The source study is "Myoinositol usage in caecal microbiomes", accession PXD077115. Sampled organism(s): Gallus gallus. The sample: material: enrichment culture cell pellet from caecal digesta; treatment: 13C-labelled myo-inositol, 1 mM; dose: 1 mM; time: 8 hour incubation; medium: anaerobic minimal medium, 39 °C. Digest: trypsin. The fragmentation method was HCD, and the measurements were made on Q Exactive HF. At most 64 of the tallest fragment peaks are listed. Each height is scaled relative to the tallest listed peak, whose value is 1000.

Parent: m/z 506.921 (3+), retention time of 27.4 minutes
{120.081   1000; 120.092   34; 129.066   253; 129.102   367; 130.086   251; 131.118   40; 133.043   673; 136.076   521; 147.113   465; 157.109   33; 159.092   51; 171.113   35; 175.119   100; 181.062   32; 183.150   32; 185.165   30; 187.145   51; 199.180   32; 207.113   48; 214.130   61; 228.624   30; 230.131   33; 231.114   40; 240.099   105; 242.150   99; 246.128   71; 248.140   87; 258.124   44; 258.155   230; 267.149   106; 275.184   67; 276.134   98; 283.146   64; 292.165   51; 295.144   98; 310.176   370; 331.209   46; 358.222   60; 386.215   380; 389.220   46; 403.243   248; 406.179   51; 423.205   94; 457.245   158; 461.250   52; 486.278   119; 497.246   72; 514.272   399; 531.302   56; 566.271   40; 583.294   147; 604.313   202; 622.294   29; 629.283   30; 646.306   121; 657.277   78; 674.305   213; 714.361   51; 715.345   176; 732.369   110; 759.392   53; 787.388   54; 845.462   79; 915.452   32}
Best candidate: RTQQC[+57.0215]LQFFYK, probability 0.99
Mods: carbamidomethylation on C5
Molecular formula: C69H103N19O18S
Backbone bonds with an ion: 9 of 10
Protein match: Meprin A subunit (MEP1A, A0A8V0XT72)
Protein positions: 346-356
Measured neutral mass: 1517.741 Da
Order not fixed by the main ion series: R1-T2
Fragment assignments: imm F at 120.081, y1-H2O at 129.102, y1-NH3 at 130.086, imm C(cam) at 133.043, imm Y at 136.076, y1 at 147.113, LQ internal at 242.150, QF-CO internal at 248.140, b2 at 258.155, FF-CO internal at 267.149, QF internal at 276.134, y2-H2O at 292.165, FF internal at 295.144, y2 at 310.176, a3 at 358.222, b3 at 386.215, LQF internal at 389.220, QFF internal at 423.205, y3 at 457.245, a4 at 486.278, b4-NH3 at 497.246, b4 at 514.272, y4 at 604.313, a5 at 646.306, b5-NH3 at 657.277, b5 at 674.305, y5-NH3 at 715.345, y5 at 732.369, a6 at 759.392, b6 at 787.388, y6 at 845.462, b7 at 915.452